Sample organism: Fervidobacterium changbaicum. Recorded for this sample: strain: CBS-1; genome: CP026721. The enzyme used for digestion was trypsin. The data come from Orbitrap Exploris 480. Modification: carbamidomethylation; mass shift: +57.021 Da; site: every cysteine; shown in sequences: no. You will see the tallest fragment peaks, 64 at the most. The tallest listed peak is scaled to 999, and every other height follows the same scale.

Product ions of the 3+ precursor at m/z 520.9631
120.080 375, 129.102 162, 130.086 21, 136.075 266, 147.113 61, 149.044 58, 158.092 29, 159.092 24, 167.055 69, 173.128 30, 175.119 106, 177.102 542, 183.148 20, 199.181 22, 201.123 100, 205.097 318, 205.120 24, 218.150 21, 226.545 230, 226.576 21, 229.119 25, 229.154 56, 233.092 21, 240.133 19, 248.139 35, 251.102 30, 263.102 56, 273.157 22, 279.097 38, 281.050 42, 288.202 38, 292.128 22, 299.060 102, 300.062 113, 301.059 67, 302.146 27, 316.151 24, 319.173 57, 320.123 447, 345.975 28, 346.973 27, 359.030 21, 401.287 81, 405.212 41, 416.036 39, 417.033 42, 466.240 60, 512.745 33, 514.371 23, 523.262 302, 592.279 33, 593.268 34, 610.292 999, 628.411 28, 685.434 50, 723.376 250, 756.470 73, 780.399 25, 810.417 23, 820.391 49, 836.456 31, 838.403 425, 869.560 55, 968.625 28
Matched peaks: imm. Y = 136.075 | y1-NH3 = 158.092 | y1 = 175.119 | a2 = 251.102 | b2 = 279.097 | y2 = 288.202 | y3 = 401.287 | y4 = 514.371 | y5 = 628.411 | y6 = 685.434 | y7 = 756.470 | y8 = 869.560 | y9 = 968.625
Sequence: YDGEKVIAGNIILR (very likely, 90%)
Molecular formula: C70H117N19O21 | Precursor mass error: +0.2 ppm | Intensity explained: 13% | Cleavages seen: 10 of 13 | Source protein: Large ribosomal subunit protein bL27 (CBS1_08450, A0ABX5QTG7) | Location: 31-44 | Taxon: Fervidobacterium changbaicum | Stretches of unproven order: Y1-D2, G3-K5